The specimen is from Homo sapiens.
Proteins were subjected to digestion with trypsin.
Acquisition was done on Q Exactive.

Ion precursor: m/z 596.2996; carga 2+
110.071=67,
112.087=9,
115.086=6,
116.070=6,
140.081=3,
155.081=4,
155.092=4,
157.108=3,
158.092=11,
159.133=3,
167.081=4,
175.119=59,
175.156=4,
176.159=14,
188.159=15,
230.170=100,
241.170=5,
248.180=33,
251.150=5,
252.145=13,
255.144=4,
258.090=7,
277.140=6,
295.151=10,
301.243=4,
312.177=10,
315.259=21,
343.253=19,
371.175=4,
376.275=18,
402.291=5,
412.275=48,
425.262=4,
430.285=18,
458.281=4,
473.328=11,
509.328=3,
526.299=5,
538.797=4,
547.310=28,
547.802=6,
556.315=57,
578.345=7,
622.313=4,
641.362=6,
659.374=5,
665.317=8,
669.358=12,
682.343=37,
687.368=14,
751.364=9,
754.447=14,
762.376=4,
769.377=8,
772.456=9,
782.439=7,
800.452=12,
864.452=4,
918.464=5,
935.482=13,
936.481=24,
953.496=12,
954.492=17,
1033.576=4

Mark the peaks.
175.119 y1 +R; 312.177 y2 +H; 425.262 y3 +L; 682.343 y5 +PC[Carbamidomethyl]; 343.253 b1 +[TMT6plex]-L; 157.108 y1-H2O; 158.092 y1-NH3; 295.151 y2-NH3; 665.317 y5-NH3; 751.364 y6-H3PO4; 412.275 b2-H3PO4; 509.328 b3-H3PO4; 669.358 b4-H3PO4; 782.439 b5-H3PO4; 315.259 a1; 547.310 prec-H3PO4++; 371.175 int. PC[Carbamidomethyl]L; 110.071 immonium H; 112.087 immonium R-NH3; 230.170 whole tag

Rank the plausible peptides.
[TMT6plex]-LS[Phospho]PC[Carbamidomethyl]LHR, probability 99%